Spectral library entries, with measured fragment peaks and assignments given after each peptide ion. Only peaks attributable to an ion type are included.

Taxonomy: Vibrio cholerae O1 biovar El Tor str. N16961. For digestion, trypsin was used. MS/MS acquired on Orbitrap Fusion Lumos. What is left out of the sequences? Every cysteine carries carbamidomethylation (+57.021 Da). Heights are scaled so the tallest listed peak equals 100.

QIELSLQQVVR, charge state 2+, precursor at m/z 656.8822
101.071: 11 [a1]
102.055: 16 [imm E]
175.119: 43 [y1]
183.113: 10 [internal-LS-H2O]
200.139: 25 [internal-QV-CO]
201.123: 19 [internal-LS]
214.155: 52 [a2]
215.139: 13 [internal-IE-CO]
224.140: 18 [b2-H2O]
225.123: 17 [b2-NH3]
228.135: 21 [internal-QV]
242.150: 21 [b2]
243.134: 9 [internal-IE]
274.188: 12 [y2]
353.182: 19 [b3-H2O]
354.166: 16 [b3-NH3]
371.192: 12 [b3]
501.312: 16 [y4]
629.376: 32 [y5]
647.880: 50 [precursor-H2O^2]
742.461: 38 [y6]
829.491: 95 [y7]
942.576: 45 [y8]
1071.618: 100 [y9]
Est. probability: 0.99

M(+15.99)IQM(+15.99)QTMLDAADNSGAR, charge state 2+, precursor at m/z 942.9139
101.071: 18 [imm Q]
175.119: 15 [y1]
212.103: 5 [internal-QT-H2O]
230.113: 6 [internal-QT]
233.132: 71 [a2]
242.150: 6 [internal-IQ]
261.127: 29 [b2]
276.101: 17 [internal-QM(+15.99)]
303.179: 11 [y3]
325.188: 31 [b3-CH4SO]
371.179: 6 [b3-H2O]
372.159: 6 [b3-NH3]
389.186: 69 [b3]
390.208: 13 [y4]
472.222: 9 [b4-CH4SO]
504.253: 78 [y5]
536.220: 11 [b4]
602.256: 5 [y6-NH3]
619.282: 30 [y6]
690.317: 36 [y7]
747.318: 5 [b6-H2O]
761.354: 100 [y8]
765.329: 7 [b6]
803.846: 15 [y15-H2O^2]
876.381: 92 [y9]
989.463: 94 [y10]
1120.506: 69 [y11]
1203.547: 5 [y12-H2O]
1221.555: 67 [y12]
1332.583: 23 [y13-NH3]
1349.613: 30 [y13]
1432.648: 42 [y14-CH4SO]
1496.640: 20 [y14]
Est. probability: 0.99

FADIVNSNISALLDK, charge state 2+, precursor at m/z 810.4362
120.081: 82 [imm F]
129.103: 37 [y1-H2O]
130.086: 18 [y1-NH3]
147.113: 30 [y1]
191.118: 18 [a2]
219.114: 26 [b2]
300.156: 18 [internal-ADI]
334.140: 100 [b3]
375.225: 15 [y3]
399.223: 10 [internal-ADIV]
419.229: 28 [a4]
447.224: 11 [b4]
488.307: 10 [y4]
559.346: 10 [y5]
646.381: 23 [y6]
873.499: 11 [y8]
960.546: 18 [y9]
1074.578: 46 [y10]
1173.652: 43 [y11]
Est. probability: 0.99

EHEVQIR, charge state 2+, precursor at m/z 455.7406
110.072: 68 [imm H]
175.118: 35 [y1]
249.098: 69 [b2-H2O]
267.108: 33 [b2]
288.202: 12 [y2]
378.140: 28 [b3-H2O]
391.220: 40 [y6^2]
396.148: 16 [b3]
416.263: 23 [y3]
446.737: 24 [precursor-H2O^2]
515.331: 49 [y4]
644.371: 100 [y5]
Est. probability: 0.99